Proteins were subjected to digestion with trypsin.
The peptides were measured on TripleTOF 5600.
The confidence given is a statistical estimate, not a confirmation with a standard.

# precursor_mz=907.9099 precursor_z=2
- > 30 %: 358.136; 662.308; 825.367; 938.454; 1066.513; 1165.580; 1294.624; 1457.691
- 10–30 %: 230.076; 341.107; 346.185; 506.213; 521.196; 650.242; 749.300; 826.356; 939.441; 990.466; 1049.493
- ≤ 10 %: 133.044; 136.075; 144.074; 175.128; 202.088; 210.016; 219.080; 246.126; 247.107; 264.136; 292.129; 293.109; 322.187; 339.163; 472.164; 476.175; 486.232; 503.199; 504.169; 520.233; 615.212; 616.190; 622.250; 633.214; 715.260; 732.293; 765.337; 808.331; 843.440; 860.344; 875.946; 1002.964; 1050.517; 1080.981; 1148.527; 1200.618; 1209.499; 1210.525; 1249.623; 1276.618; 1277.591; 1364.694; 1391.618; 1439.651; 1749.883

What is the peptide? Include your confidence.
1. DNQYEVQIYGVC[+57.0215]GNR [0.99]

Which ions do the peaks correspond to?
133.04 → imm C(cam)
136.08 → imm Y
230.08 → b2
264.14 → internal QY-28
292.13 → internal QY
341.11 → b3-17
346.19 → y3
358.14 → b3
504.17 → b4-17
506.21 → y4
521.20 → b4
622.25 → a5
633.21 → b5-17
650.24 → b5
662.31 → y6
732.29 → b6-17
749.30 → b6
808.33 → y7-17
825.37 → y7
860.34 → b7-17
938.45 → y8
990.47 → b8
1049.49 → y9-17
1066.51 → y9
1165.58 → y10
1210.53 → b10
1276.62 → y11-18
1277.59 → y11-17
1294.62 → y11
1439.65 → y12-18
1457.69 → y12

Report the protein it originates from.
Disintegrin and metalloproteinase domain-containing protein 20-like (A0A8D1S335), residues 307 to 321; the same sequence is also encoded elsewhere (other genes: 1).

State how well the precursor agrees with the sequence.
m/z calculated: 907.9099. Resulting error: -0.1 ppm.